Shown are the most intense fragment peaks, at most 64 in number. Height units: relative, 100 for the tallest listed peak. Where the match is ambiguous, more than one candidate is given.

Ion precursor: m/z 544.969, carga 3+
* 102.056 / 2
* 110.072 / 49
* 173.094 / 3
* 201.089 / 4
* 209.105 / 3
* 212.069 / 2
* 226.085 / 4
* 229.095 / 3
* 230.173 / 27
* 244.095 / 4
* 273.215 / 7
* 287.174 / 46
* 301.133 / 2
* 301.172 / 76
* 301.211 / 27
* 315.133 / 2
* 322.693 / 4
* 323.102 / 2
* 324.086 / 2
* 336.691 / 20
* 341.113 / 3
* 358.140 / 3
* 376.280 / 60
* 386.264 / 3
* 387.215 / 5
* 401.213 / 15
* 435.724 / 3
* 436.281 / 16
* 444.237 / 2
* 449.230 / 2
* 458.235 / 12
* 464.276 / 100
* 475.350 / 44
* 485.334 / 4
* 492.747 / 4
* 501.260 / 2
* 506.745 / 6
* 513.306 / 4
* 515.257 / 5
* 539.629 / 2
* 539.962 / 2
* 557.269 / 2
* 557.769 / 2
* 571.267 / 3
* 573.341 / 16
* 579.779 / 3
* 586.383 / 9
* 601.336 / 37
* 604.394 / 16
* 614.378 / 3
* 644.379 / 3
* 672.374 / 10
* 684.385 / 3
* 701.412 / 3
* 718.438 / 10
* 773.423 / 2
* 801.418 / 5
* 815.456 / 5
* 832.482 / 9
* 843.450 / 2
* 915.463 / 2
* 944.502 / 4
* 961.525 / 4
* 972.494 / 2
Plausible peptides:
  [TMT6plex]-AYHAENNEVK[TMT6plex] [99%]
Modifications: a TMT 6/10/11-plex tag on the N-terminus and a TMT 6/10/11-plex tag on K10 | Formula: C66[13C]8H115N17[15N]2O22 | Calculated monoisotopic mass: 1631.8673 Da | Share of listed intensity explained: 86% | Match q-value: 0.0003 | Order taken from the database: none
What each peak is:
464.276,b2
301.172,b3++
376.280,y1
110.072,Imm-H
475.350,y2
601.336,b3
230.173,intact tag
301.211,b1
336.691,b4++
604.394,y3
436.281,a2
573.341,a3
401.213,b5++
458.235,b6++
672.374,b4
718.438,y4
586.383,y3-H2O
832.482,y5
273.215,a1
506.745,b7-NH3++
815.456,y5-NH3
515.257,b7++
801.418,b5
944.502,y6-NH3
201.089,int AE
244.095,int EN
226.085,int EN-H2O
961.525,y6
571.267,b8-NH3++
173.094,int AE-CO
229.095,int NN
701.412,y4-NH3
358.140,int ENN
209.105,int HA
579.779,b8++
644.379,a4
102.056,Imm-E
915.463,b6
315.133,int AEN
301.133,int YH
773.423,a5
449.230,b6-H2O++

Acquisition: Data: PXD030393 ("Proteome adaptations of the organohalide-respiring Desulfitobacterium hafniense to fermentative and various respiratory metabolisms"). The sample was sourced from Desulfitobacterium hafniense DCB-2. Sample conditions: strain: DCB-2; material: cells; extract: OFF-Gel peptide fraction; fraction: 05. The digest was prepared with trypsin. Recorded with HCD fragmentation (instrument: Orbitrap Fusion Lumos).